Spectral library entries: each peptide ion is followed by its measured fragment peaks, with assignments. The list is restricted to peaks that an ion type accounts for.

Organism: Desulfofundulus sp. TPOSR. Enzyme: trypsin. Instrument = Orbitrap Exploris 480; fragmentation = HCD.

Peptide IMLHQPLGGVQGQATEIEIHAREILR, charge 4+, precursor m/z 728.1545
101.0716 : 18% (Imm-Q);
102.0553 : 9% (Imm-E);
104.0531 : 10% (Imm-M);
110.0718 : 15% (Imm-H);
143.1189 : 10% (internal LG-CO);
171.1139 : 9% (internal LG);
175.1190 : 21% (y1);
215.1403 : 8% (internal EI-CO);
243.1357 : 16% (internal EI);
288.2042 : 100% (y2);
616.3380 : 23% (b12++);
623.3361 : 27% (b5);
625.3683 : 17% (y10++);
689.8957 : 15% (y11++);
740.4219 : 51% (y12++);
775.9406 : 61% (y13++);
831.4627 : 9% (y14-NH3++);
833.4681 : 9% (b7);
868.4799 : 82% (y15++);
923.9993 : 26% (y16-NH3++);
932.5108 : 36% (y16++);
947.5170 : 34% (b9);
1039.0703 : 13% (y19++);
1046.5931 : 19% (b10)
Certainty: almost certain, 99%

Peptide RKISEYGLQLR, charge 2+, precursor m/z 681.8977
101.0714 : 3% (Imm-Q);
112.0874 : 8% (Imm-R-NH3);
136.0758 : 4% (Imm-Y);
157.1092 : 14% (y1-H2O);
158.0934 : 5% (y1-NH3);
171.1142 : 2% (internal GL);
175.1195 : 29% (y1);
268.1771 : 7% (b2-NH3);
271.1761 : 6% (y2-NH3);
288.2077 : 3% (y2);
398.2870 : 3% (b3);
538.3005 : 5% (b9++);
586.3663 : 5% (y5);
595.3417 : 4% (y10-NH3++);
603.8506 : 3% (y10++);
604.3471 : 4% (y10++ isotope);
614.3674 : 11% (b5);
672.8919 : 14% (parent-H2O++);
673.3865 : 100% (parent-NH3++);
749.4362 : 15% (y6);
777.4344 : 3% (b6);
834.4523 : 3% (b7);
947.5281 : 9% (b8);
965.5126 : 11% (y8);
1075.5879 : 10% (b9);
1078.5891 : 12% (y9);
1188.6655 : 12% (b10);
1206.6907 : 23% (y10)
Certainty: almost certain, 99%

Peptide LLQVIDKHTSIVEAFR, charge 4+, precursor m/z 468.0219
101.0713 : 15% (Imm-Q);
102.0553 : 16% (Imm-E);
120.0811 : 23% (Imm-F);
158.0931 : 5% (y1-NH3);
175.1195 : 28% (y1);
183.1136 : 5% (internal SI-H2O);
199.1813 : 50% (a2);
200.1410 : 6% (internal QV-CO);
201.1248 : 6% (internal SI);
227.1763 : 23% (b2);
228.1348 : 5% (internal QV);
242.1509 : 12% (internal LQ);
305.1621 : 10% (y2-NH3);
322.1882 : 22% (y2);
355.2357 : 27% (b3);
393.2256 : 59% (y3);
454.3055 : 13% (b4);
474.2866 : 5% (b8++);
504.2578 : 20% (y4-H2O);
522.2689 : 100% (y4);
524.8142 : 8% (b9++);
559.3242 : 31% (b10-H2O++);
568.3300 : 18% (b10++);
594.3307 : 5% (y10++);
615.8661 : 8% (b11-H2O++);
621.3359 : 32% (y5);
624.8721 : 6% (b11++);
651.8502 : 6% (y11++);
708.3883 : 7% (y12++);
757.9229 : 7% (y13++);
821.4467 : 9% (y7);
922.5034 : 8% (y8)
Certainty: almost certain, 99%

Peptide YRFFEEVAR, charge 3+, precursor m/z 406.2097
102.0555 : 48% (Imm-E);
120.0812 : 100% (Imm-F);
136.0762 : 42% (Imm-Y);
158.0933 : 14% (y1-NH3);
175.1194 : 85% (y1);
229.1282 : 11% (y2-NH3);
246.1568 : 55% (y2);
303.1472 : 29% (b2-NH3);
320.1712 : 33% (b2);
345.2257 : 51% (y3);
439.2463 : 13% (a3);
456.2563 : 19% (y4-H2O);
467.2413 : 37% (b3);
474.2681 : 64% (y4);
586.3132 : 30% (a4);
614.3090 : 42% (b4);
715.3611 : 13% (a5);
743.3524 : 44% (b5);
872.3992 : 14% (b6)
Certainty: almost certain, 99%